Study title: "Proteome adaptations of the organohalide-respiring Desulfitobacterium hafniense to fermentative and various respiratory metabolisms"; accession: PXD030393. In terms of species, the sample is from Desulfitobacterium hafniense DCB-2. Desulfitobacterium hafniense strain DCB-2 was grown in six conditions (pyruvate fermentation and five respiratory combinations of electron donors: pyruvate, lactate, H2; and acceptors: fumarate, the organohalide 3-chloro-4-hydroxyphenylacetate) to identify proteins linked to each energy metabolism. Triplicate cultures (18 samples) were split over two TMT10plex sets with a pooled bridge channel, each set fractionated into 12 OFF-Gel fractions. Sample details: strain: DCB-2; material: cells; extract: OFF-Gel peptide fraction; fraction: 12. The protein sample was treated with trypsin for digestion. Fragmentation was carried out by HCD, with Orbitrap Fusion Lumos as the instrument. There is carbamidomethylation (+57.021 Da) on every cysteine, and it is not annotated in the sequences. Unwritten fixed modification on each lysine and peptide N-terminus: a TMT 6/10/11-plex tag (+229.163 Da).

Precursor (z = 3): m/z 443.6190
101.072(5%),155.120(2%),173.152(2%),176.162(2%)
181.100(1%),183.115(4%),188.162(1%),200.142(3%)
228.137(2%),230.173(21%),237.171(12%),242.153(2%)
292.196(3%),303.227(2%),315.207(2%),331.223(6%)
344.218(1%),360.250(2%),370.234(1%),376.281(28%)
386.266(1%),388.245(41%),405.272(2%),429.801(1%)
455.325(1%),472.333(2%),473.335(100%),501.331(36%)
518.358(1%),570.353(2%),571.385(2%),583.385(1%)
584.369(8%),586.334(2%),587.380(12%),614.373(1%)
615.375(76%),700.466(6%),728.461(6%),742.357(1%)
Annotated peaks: 376.281: y1 +K, 473.335: y2 +P, 237.171: y2++, 331.223: b1 +T, 388.245: b2 +G, 501.331: b3 +I, 615.375: b4 +N, 728.461: b5 +L, 455.325: y2-H2O, 583.385: y3-H2O, 584.369: y3-NH3, 370.234: b2-H2O, 303.227: a1, 360.250: a2, 587.380: a4, 700.466: a5, 200.142: int. IN-CO, 228.137: int. IN, 242.153: int. LQ, 101.072: imm(Q), 230.173: tag ion
Peptide call: TGINLQPK (prob. 99%)
Modified residues: only the fixed ones | Calculated monoisotopic mass: 1327.8229 Da | Precursor error: +9.2 ppm | Matched intensity: 92% | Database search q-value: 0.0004 | Protein match: Peptidase M29 aminopeptidase II (Dhaf_2902, B8FYK2) | Protein positions: 16-23 | Protein's organism: Desulfitobacterium hafniense | Precursor neutral mass: 1327.835 Da